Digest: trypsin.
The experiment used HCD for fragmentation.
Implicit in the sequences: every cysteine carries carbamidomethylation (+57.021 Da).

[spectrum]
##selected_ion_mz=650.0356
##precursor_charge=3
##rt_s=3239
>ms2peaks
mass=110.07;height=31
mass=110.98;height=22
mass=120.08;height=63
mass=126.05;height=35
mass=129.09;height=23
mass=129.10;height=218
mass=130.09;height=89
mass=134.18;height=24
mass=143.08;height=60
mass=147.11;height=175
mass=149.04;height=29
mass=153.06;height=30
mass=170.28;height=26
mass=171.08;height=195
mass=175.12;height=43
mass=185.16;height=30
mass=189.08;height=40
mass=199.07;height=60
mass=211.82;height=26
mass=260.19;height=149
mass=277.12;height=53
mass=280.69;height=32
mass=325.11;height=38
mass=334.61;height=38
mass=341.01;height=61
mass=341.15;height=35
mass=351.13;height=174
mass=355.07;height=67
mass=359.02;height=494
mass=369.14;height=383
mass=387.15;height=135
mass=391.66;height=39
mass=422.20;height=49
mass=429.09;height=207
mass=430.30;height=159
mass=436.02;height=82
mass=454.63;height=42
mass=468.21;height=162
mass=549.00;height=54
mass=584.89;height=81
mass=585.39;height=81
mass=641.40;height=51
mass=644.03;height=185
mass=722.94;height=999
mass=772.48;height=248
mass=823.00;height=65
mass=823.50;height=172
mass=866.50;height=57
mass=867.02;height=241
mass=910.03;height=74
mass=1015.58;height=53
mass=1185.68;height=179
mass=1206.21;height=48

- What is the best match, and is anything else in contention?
  ESSTVFELKRIVEGILK - 99%

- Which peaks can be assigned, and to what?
  imm(F)	120.08
y1-H2O	129.10
y1-NH3	130.09
y1	147.11
a2	189.08
b2-H2O	199.07
y2	260.19
int FE	277.12
b4-H2O	387.15
y4	430.30
y14+++	549.00
y10++	584.89
y10++ iso1	585.39
precursor-H2O+++	644.03
y12++	722.94
y13++	772.48
y14++	823.00
y15++	866.50
y16++	910.03